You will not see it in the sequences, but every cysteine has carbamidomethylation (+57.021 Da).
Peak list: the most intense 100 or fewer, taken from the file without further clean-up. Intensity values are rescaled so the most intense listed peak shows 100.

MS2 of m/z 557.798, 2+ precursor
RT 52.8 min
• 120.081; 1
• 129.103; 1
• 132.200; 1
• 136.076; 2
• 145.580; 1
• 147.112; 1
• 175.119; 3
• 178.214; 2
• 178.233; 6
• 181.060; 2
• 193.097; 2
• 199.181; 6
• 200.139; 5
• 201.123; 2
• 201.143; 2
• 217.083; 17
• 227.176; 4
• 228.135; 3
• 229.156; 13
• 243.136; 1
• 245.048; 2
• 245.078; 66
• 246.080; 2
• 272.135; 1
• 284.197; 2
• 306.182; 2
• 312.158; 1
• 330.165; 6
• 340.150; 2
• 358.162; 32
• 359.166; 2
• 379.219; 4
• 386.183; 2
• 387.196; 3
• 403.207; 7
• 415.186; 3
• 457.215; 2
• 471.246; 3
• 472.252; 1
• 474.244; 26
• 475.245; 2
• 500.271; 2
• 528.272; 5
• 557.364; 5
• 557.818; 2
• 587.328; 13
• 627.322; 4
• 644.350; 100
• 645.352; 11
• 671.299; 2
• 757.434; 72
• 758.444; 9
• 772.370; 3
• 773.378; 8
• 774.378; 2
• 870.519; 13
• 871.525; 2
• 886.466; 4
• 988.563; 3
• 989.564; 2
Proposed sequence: DEILGIANNR
Est. probability: 99%
Mods: none | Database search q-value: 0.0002 | Source protein: Fermitin family homolog 3 (Fermt3, Q8K1B8) | Taxon: Mus musculus | Neutral mass: 1113.581 Da | Order taken from the database: D1-E2
Peak identities: {"175.119": "y(1)", "199.181": "internal-IL-CO", "217.083": "a(2)", "227.176": "internal-IL", "243.136": "internal-EI", "245.078": "b(2)", "246.080": "b(2) 13C", "272.135": "y(2)-NH3", "284.197": "internal-ILG", "330.165": "a(3)", "340.150": "b(3)-H2O", "358.162": "b(3)", "359.166": "b(3) 13C", "379.219": "y(7)^2+", "386.183": "y(3)-NH3", "403.207": "y(3)", "457.215": "y(4)-NH3", "471.246": "b(4)", "472.252": "b(4) 13C", "474.244": "y(4)", "475.245": "y(4) 13C", "500.271": "a(5)", "528.272": "b(5)", "587.328": "y(5)", "627.322": "y(6)-NH3", "644.350": "y(6)", "645.352": "y(6) 13C", "757.434": "y(7)", "758.444": "y(7) 13C", "870.519": "y(8)", "871.525": "y(8) 13C"}

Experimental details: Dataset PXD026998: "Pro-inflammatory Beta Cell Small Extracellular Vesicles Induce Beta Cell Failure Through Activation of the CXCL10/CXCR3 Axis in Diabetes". Species sampled: Mus musculus. Sample conditions: strain: MIN6; material: small extracellular vesicles from beta cells. Protease: trypsin. Precursors were fragmented using HCD; instrument: Orbitrap Fusion Lumos.